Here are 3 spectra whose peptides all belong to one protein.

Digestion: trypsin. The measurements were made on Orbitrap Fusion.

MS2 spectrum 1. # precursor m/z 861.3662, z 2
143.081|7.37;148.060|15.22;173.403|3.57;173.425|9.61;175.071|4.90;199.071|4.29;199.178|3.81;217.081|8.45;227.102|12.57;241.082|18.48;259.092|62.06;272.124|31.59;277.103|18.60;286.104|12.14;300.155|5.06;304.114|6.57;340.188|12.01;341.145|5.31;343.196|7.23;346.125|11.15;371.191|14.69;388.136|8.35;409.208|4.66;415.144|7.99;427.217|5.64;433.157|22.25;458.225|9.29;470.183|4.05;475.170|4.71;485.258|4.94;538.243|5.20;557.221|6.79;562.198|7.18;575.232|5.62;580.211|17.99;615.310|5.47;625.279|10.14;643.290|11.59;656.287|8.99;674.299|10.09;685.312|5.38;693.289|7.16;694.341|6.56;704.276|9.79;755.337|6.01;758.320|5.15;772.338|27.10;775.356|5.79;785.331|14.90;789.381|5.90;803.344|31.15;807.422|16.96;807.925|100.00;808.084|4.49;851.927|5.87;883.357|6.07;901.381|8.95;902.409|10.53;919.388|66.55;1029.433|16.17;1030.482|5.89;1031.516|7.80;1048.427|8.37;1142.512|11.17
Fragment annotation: y1 +E 148.060, y2 +E 277.103, y5 +SSE 580.211, y6 +I 693.289, y8 +PE 919.388, y9 +E 1048.427, b2 +AA 143.081, b3 +E 272.124, b4 +V 371.191, b5 +S 458.225, b7 +SE 674.299, b8 +E 803.344, b10 +PE 1029.433, b11 +I 1142.512, y2-H2O 259.092, y3-H2O 388.136, y4-H2O 475.170, y5-H2O 562.198, y8-H2O 901.381, b7-H2O 656.287, b8-H2O 785.331, a4 343.196, internal SS 175.071, internal SE-H2O 199.071, internal SE 217.081, internal EP 227.102, internal SSE-H2O 286.104, internal AEV 300.155, internal SSE 304.114, internal PEI 340.188, internal SEE 346.125, internal PEIS 427.217, internal SSEE 433.157, internal PEISSE 643.290
Peptide: AAEVSSEEPEISSEEE (99%)

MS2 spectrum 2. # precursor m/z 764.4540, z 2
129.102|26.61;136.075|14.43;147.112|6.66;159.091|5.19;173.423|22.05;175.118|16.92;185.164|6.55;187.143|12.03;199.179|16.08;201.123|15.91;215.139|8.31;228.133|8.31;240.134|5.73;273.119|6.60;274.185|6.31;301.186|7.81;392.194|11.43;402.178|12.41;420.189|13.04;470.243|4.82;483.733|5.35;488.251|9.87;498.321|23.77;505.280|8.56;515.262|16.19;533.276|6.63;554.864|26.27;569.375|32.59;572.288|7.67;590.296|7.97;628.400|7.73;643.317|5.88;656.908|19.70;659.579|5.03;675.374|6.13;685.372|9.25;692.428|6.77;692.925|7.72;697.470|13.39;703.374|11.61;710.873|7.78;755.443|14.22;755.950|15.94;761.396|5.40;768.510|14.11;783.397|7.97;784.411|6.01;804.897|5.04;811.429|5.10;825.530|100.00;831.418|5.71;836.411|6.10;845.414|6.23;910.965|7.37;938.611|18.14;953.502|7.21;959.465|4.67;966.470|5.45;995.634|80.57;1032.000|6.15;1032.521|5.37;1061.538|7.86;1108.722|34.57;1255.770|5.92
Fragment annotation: y1 +R 175.118, y5 569.375, y6 +K 697.470, y7 +A 768.510, y8 +G 825.530, y9 +I 938.611, y10 +G 995.634, y10++ 498.321, y11 +L 1108.722, y11++ 554.864, y12 +F 1255.770, y12++ 628.400, y13++ +G 656.908, y14++ +A 692.428, b4 273.119, b5 +F 420.189, b6 +L 533.276, b7 +G 590.296, b8 +I 703.374, b5-H2O 402.178, b6-H2O 515.262, b7-H2O 572.288, b8-H2O 685.372, a5 392.194, a6 505.280, p-H2O++ 755.443, p-NH3++ 755.950, internal GIG 228.133, y14++ iso1 692.925
Peptide: GSAGFLGIGAKPAIIR (99%)

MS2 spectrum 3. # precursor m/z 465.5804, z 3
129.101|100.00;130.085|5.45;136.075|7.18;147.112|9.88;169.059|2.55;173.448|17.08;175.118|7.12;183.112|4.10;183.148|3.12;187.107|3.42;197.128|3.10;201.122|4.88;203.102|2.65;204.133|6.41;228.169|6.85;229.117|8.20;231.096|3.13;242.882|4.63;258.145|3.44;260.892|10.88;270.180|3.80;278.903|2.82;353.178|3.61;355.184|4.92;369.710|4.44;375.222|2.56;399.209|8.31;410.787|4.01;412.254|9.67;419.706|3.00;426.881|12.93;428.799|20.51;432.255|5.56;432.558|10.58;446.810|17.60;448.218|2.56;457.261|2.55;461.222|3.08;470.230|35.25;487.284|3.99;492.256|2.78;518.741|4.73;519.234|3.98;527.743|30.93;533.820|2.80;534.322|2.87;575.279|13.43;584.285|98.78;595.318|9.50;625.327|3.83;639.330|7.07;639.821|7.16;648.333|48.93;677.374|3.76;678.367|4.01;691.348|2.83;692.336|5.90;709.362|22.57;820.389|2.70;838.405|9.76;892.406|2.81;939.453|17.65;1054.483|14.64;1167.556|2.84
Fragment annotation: y1 +K 147.112, y3 +RE 432.255, y4 +Y 595.318, y5 +N 709.362, y5++ 355.184, y6 +E 838.405, y6++ 419.706, y7 +T 939.453, y7++ 470.230, y8 +D 1054.483, y8++ 527.743, y9 +L 1167.556, y9++ 584.285, y10++ +K 648.333, y10+++ 432.558, b2 +VK 228.169, y1-H2O 129.101, y1-NH3 130.085, y2-H2O 258.145, y5-H2O 691.348, y5-NH3 692.336, y6-H2O 820.389, y7-H2O++ 461.222, y8-H2O++ 518.741, y8-NH3++ 519.234, y9-H2O++ 575.279, y10-H2O++ 639.330, y10-NH3++ 639.821, internal LD-CO 201.122, internal TE-CO 203.102, internal LD 229.117, internal TE 231.096, imm Y 136.075
Peptide: VKLDTENYREK (99%)

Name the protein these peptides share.
RNA-binding protein KhpB (khpB, C0CT08, [Clostridium] asparagiforme).

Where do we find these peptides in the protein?
GSAGFLGIGAKPAIIR (37-52), VKLDTENYREK (132-142), AAEVSSEEPEISSEEE (255-270).

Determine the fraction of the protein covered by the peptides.
43 of 270 residues; coverage 16%.